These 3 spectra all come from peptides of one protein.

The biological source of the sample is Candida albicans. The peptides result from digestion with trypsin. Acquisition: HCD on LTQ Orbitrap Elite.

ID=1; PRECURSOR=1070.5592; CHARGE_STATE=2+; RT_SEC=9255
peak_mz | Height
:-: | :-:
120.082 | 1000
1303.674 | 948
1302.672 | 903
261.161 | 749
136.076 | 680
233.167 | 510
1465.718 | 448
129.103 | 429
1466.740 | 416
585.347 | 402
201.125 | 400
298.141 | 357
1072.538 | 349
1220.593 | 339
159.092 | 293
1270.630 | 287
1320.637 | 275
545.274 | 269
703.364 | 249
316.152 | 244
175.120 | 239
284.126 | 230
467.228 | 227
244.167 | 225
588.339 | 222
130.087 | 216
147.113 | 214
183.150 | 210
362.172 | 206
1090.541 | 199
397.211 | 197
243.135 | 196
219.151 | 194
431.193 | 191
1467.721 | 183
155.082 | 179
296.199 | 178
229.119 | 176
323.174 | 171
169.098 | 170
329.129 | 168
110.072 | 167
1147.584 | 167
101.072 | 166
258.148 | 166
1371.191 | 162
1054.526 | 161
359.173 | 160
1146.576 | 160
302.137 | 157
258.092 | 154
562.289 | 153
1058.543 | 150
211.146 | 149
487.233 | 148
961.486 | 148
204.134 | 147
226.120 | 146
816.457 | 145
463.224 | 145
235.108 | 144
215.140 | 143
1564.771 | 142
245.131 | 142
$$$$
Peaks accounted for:
mz,ion
101.072,imm. Q
120.082,imm. F
129.103,y1-H2O
130.087,y1-NH3
136.076,imm. Y
147.113,y1
233.167,a2
258.148,y2-H2O
261.161,b2
284.126,int. VDS-H2O
298.141,int. DSI-H2O
302.137,int. VDS
316.152,int. DSI
359.173,int. PFN
362.172,int. FVD
487.233,int. PFNQ
562.289,b5
588.339,y5
703.364,y6
816.457,y7
1058.543,y9
1302.672,y11
1303.674,y11 13C
Ranked matches:
1) IFVDSIYPFNQLDQAIEK - near certain

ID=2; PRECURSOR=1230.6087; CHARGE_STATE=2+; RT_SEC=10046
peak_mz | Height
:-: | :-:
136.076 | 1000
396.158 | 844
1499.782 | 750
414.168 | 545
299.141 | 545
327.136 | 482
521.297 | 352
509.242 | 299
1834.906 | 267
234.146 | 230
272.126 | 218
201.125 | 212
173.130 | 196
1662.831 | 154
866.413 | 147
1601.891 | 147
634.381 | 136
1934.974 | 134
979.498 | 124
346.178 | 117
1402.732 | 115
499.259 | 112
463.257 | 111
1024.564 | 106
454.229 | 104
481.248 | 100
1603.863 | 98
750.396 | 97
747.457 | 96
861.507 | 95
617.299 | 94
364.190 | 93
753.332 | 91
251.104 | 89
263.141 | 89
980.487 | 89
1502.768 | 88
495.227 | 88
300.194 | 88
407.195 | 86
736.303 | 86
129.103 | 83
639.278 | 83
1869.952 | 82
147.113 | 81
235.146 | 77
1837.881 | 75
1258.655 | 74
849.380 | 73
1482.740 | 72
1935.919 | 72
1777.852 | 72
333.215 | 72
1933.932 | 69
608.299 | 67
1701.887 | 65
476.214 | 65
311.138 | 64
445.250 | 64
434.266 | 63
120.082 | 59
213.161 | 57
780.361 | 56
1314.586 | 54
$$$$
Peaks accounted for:
mz,ion
120.082,imm. F
129.103,y1-H2O
136.076,imm. Y
147.113,y1
173.130,int. SI-CO
201.125,int. SI
213.161,int. IV
234.146,y2
251.104,int. YS
272.126,int. VGD
299.141,a2
300.194,int. SIV
327.136,b2
333.215,y3
346.178,int. YSI-H2O
364.190,int. YSI
396.158,b3-H2O
414.168,b3
434.266,y4
463.257,int. YSIV
476.214,int. PGSSF
509.242,b4-H2O
521.297,y5
634.381,y6
639.278,int. PGSSFY
747.457,y7
750.396,y14++
780.361,b7-H2O
861.507,y8
1024.564,y9
1402.732,y13
1482.740,y14-NH3
1499.782,y14
1662.831,y15
1834.906,y17
Ranked matches:
1) YYSIVGDYPGSSFYNLISTVSK - near certain

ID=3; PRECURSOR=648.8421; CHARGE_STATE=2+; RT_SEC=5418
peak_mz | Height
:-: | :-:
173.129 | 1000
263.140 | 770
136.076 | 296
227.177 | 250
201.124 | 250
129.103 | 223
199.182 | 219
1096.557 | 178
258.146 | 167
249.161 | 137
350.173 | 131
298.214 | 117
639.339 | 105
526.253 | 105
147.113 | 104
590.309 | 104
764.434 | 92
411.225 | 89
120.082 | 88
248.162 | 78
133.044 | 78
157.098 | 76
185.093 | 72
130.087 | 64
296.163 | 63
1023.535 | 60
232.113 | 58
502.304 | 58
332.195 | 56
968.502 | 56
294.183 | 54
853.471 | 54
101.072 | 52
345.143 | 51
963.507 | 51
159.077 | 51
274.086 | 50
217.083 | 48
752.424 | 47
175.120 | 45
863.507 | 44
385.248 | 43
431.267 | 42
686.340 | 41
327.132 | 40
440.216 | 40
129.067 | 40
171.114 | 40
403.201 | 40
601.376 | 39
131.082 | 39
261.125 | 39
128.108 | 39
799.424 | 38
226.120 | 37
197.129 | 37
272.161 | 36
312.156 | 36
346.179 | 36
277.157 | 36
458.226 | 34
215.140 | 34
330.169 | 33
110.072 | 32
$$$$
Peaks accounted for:
mz,ion
129.103,y1-H2O
130.087,y1-NH3
136.076,imm. Y
147.113,y1
173.129,a2
201.124,b2
248.162,y2
258.146,b3
312.156,int. DTI-H2O
330.169,int. DTI
345.143,int. GADT
411.225,y3
526.253,y4
639.339,y5
752.424,y6
853.471,y7
968.502,y8
1096.557,y10
Ranked matches:
1) SLGADTIIDYTK - near certain

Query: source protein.
Yim1p (YIM1, Q5AHE9).

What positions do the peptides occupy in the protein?
SLGADTIIDYTK (208-219), YYSIVGDYPGSSFYNLISTVSK (264-285), IFVDSIYPFNQLDQAIEK (328-345).

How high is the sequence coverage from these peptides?
Coverage = 52/362 residues = 14%.